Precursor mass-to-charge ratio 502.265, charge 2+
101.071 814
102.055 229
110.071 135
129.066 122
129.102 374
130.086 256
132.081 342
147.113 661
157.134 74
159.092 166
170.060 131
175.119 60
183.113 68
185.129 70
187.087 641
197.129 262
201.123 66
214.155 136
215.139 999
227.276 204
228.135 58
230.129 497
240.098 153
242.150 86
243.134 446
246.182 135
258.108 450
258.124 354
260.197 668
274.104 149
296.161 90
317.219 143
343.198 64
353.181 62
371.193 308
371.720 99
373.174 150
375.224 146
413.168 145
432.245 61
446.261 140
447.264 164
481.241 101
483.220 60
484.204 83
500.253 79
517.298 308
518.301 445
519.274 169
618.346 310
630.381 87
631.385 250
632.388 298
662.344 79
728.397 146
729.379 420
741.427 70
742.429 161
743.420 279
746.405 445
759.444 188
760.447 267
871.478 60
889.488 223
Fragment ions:
ion	m/z
y(1)	147.113
y(2)	246.182
y(3)	317.219
y(4)	432.245
y(5)	519.274
y(6)	618.346
y(7)	746.405
b(2)	258.124
y(1)-H2O	129.102
y(1)-NH3	130.086
y(7)-H2O	728.397
y(7)-NH3	729.379
a(2)	230.129
internal SDA	274.104
internal VSDA	373.174
imm Q	101.071
imm W	159.092
Assignment: AWQVSDAVK
Reliability: 99%
Modified residues: none
Chemical formula: C45H70N12O14
Share of listed intensity explained: 35%
Observed mass: 1002.515 Da
Order not shown by the fragments: A1-W2
Likely also present: LEQIAADIK (2+), giving b(2) 243.134, y(2) 260.197, b(3) 371.193, y(3) 375.224, y(4) 446.261, y(5) 517.298, y(6) 630.381

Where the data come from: The sample was digested using trypsin. The spectra were recorded with HCD fragmentation.